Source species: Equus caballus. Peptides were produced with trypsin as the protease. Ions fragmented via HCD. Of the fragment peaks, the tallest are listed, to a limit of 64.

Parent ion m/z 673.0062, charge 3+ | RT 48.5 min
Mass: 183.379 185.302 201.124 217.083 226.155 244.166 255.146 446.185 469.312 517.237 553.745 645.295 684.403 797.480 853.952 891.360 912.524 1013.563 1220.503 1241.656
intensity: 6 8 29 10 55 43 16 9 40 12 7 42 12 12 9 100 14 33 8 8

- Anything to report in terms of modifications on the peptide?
  No modifications to list.

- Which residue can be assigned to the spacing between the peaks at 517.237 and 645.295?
  Observed difference: 128.058. Matching residue: glutamine (Q). Residue mass: 128.059.

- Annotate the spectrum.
  b8 891.360 | y2-H2O 226.155 | y2 244.166 | b6 645.295 | y4 469.312 | y9 1013.563 | y8 912.524 | y7 797.480 | y6 684.403 | b5 517.237 | internal SE 217.083 | b8++ 446.185

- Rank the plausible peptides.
  GRSESQMDITDINTPKPK (99%)

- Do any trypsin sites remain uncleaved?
  The chain stayed uncut after R2, which makes 1.

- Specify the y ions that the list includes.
  y2, y4, y6, y7, y8 and y9.

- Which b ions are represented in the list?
  b5, b6 and b8.

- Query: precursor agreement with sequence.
  The calculated m/z equals 673.0055; accordingly, the error equals +1.1 ppm.